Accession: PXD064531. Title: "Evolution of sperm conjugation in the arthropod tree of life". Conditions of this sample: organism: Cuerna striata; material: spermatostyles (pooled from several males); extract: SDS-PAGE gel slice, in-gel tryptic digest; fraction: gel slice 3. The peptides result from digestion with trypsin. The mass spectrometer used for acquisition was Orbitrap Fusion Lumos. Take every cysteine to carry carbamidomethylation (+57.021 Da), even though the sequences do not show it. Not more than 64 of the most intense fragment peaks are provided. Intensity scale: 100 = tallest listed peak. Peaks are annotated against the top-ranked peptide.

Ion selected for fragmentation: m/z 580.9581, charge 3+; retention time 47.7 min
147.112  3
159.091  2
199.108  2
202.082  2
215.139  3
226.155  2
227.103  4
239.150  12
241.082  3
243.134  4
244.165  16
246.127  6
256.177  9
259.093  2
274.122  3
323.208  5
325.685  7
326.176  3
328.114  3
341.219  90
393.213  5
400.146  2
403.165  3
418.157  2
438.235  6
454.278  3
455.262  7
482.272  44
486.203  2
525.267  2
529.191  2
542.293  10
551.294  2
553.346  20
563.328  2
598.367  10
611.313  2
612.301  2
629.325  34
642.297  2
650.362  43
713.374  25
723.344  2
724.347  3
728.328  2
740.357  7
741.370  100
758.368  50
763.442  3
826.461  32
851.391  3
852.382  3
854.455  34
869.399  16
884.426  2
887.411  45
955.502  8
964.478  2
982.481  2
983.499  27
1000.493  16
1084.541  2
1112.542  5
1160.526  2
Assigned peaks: 741.370 [b6], 341.219 [y3], 758.368 [y7], 887.411 [y8], 482.272 [b4], 854.455 [b7], 629.325 [y6], 826.461 [a7], 983.499 [b8], 713.374 [a6], 244.165 [y2], 1000.493 [y9], 869.399 [y8-H2O], 239.150 [b2-NH3], 542.293 [y5], 256.177 [b2], 955.502 [a8], 740.357 [y7-H2O], 455.262 [y4], 246.127 [int. CL-CO], 438.235 [y4-NH3], 1112.542 [b9], 323.208 [y3-H2O], 227.103 [int. PE], 243.134 [int. LE], 241.082 [int. EE-H2O], 724.347 [b6-NH3], 454.278 [a4], 147.112 [y1], 215.139 [int. LE-CO], 274.122 [int. CL], 403.165 [int. CLE], 226.155 [y2-H2O], 486.203 [int. PEVC], 259.093 [int. EE], 1160.526 [y10], 612.301 [y6-NH3], 1084.541 [a9], 202.082 [int. SN], 563.328 [b5-H2O], 525.267 [y5-NH3], 982.481 [y9-H2O], 199.108 [int. PE-CO], 728.328 [int. PEVCLE], 611.313 [y6-H2O], 418.157 [int. ESSN]
First choice: VRPEVCLEESSNPPK
P(correct): 99%
Elemental formula: C73H121N21O26S
Matched intensity: 85%
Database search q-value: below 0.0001
Neutral mass: 1739.852 Da